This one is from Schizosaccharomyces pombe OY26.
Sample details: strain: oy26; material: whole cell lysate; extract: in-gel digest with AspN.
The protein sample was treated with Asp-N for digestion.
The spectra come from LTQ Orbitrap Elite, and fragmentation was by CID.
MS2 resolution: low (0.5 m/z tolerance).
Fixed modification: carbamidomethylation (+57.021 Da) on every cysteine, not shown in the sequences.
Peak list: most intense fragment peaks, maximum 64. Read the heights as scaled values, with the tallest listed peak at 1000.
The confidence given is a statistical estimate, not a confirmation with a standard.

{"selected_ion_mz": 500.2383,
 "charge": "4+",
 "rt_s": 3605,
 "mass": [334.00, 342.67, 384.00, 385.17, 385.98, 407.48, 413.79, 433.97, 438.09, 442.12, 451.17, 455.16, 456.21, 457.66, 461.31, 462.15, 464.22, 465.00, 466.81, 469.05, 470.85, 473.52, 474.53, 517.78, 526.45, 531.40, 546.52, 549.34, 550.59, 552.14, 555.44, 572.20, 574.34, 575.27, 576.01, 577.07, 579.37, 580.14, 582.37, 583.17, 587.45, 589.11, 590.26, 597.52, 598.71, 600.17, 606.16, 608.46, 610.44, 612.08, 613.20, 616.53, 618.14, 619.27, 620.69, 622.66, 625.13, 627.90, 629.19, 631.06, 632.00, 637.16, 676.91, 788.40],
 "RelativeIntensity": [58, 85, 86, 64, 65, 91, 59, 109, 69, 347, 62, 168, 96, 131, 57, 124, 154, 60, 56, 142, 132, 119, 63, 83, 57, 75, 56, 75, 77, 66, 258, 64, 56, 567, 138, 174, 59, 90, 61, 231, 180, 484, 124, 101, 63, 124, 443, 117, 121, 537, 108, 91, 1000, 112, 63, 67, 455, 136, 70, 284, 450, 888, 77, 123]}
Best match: DVHNERDPADIKWSTSGA
P(correct): 99%
Modified residues: none
Molecular formula: C84H128N26O31
Calculated mass: 1996.9239 Da
Mass error: +0.1 ppm
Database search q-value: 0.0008
From protein: Glyceraldehyde-3-phosphate dehydrogenase 1 (tdh1, P78958)
Organism: Schizosaccharomyces pombe
Measured neutral mass: 1996.924 Da
Order not fixed by the main ion series: D1-D7, P8-A9, W13-T15
Annotation:
m/z 608.46: y6
m/z 433.97: b7^2
m/z 517.78: b9^2
m/z 575.27: b10^2
m/z 632.00: b11^2
m/z 589.11: b15^3
m/z 618.14: b16^3
m/z 637.16: b17^3